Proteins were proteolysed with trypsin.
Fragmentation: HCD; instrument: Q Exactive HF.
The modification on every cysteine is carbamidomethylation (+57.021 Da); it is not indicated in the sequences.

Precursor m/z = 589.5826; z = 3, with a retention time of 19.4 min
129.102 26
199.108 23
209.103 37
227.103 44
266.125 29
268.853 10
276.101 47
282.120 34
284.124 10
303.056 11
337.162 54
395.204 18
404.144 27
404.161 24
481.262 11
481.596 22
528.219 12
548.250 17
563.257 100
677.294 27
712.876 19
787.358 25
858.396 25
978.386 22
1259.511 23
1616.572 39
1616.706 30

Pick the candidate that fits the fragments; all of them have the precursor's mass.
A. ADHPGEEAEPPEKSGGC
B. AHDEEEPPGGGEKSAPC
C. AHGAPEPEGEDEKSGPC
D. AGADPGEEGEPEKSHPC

Choose C, AHGAPEPEGEDEKSGPC.

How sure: 0.99
Ion assignments: 199.108 int. PE-CO, 209.103 b2, 227.103 int. PE, 266.125 b3, 276.101 y2, 284.124 int. PEG, 337.162 b4, 548.250 y5, 563.257 b6, 677.294 y6, 978.386 y9